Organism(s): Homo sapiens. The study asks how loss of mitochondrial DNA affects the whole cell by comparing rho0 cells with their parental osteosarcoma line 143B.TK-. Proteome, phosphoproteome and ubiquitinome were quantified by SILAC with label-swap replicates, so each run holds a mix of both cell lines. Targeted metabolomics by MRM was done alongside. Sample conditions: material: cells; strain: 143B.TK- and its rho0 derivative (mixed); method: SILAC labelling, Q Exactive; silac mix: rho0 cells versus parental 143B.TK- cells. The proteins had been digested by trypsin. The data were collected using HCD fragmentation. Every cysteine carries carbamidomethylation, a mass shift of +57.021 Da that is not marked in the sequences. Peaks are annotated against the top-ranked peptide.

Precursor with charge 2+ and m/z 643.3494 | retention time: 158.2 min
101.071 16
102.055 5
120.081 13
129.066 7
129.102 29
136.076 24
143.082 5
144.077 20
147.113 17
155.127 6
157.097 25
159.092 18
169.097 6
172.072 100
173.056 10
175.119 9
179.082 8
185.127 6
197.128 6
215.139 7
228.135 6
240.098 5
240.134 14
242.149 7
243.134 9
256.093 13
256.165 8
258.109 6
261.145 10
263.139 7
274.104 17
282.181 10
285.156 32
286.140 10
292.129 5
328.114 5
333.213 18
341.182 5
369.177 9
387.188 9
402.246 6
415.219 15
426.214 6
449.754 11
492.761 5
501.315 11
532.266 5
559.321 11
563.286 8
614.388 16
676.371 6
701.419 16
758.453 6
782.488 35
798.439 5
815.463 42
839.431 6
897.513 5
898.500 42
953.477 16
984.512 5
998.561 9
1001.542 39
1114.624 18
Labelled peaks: 147.113 -> y1, 333.213 -> y3, 614.388 -> y6, 701.419 -> y7, 815.463 -> y8, 1001.542 -> y9, 1114.624 -> y10, 172.072 -> b1, 285.156 -> b2, 953.477 -> b8, 129.102 -> y1-18, 798.439 -> y8-17, 984.512 -> y9-17, 492.761 -> y9-17^2, 144.077 -> a1, 169.097 -> int. PA, 185.127 -> int. AI, 282.181 -> int. PAI, 101.071 -> Q immonium, 159.092 -> W immonium
Candidates, best first: {"[Carbamyl]-QIWNSPAISVK": "very high"}
Monoisotopic mass: 1284.6826 Da
Mass error: +1.3 ppm
Protein: Ribosomal oxygenase 2 (RIOX2, Q8IUF8)
Protein positions: 429-439
Precursor neutral mass: 1284.684 Da
Order taken from the database: P6-I8, S9-V10